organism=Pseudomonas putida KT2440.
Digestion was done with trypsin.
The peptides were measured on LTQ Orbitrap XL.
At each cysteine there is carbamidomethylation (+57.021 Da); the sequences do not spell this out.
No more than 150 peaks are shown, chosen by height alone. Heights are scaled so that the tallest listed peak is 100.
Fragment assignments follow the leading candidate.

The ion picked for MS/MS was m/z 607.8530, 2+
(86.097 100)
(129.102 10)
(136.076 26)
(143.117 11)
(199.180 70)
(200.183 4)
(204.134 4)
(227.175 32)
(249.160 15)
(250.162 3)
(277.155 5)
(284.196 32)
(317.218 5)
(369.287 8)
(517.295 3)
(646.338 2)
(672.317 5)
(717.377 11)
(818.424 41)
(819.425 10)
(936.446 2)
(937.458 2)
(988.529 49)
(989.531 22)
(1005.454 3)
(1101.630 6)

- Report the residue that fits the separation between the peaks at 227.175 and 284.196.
  The separation is 57.021, consistent with glycine (G) at residue mass 57.021.

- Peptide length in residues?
  12 residues.

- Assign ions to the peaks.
  - 204.134: y2
- 317.218: y3
- 517.295: y5
- 646.338: y6
- 717.377: y7
- 818.424: y8
- 988.529: y10
- 227.175: b2
- 284.196: b3
- 129.102: y1-H2O
- 199.180: a2
- 86.097: L/I immonium
- 200.183: a2+i
- 819.425: y8+i
- 989.531: y10+i

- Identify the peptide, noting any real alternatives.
  1. ILGITAEAEIGK: 99%

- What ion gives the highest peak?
  Ion: L/I immonium. m/z: 86.097. Corresponds to the immonium ion of leucine or isoleucine.

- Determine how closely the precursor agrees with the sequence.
  -0.3 ppm, based on a calculated m/z of 607.8532.

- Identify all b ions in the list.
  b2 and b3.

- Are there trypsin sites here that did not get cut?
  No, none.